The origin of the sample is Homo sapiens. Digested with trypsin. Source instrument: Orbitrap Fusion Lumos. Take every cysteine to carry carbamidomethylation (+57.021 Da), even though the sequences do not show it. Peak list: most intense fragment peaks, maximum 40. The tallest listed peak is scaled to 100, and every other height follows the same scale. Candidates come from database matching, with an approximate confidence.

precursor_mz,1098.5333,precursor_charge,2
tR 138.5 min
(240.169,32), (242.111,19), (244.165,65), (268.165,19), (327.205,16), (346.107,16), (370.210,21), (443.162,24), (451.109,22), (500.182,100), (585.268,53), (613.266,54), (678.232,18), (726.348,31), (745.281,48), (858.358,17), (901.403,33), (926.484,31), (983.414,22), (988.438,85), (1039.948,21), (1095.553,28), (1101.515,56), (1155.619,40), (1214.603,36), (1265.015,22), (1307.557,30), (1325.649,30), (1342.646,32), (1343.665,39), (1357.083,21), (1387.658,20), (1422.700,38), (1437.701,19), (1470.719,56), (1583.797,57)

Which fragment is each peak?
500.182 (b5+) | 988.438 (y8+) | 244.165 (y2+) | 1583.797 (y13+) | 1101.515 (y9+) | 1470.719 (y12+) | 613.266 (b6+) | 585.268 (a6+) | 1214.603 (y10+) | 901.403 (y7+) | 1342.646 (y11+) | 726.348 (b7+) | 1325.649 (y11-NH3+) | 1095.553 (b10+) | 443.162 (b4+) | 370.210 (int IQQ) | 268.165 (int PGI) | 1437.701 (b13-H2O+) | 346.107 (b3+)

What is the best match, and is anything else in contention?
- (pyro)-QM(ox)SPGIIQQLLSCSCHLPK, near certain, 99%

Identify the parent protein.
Zinc transporter ZIP12 (SLC39A12, Q504Y0), residues 335 to 353.

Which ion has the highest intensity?
m/z 500.182 is identified as b5+, representing the first 5 residues (QMSPG), charge 1+.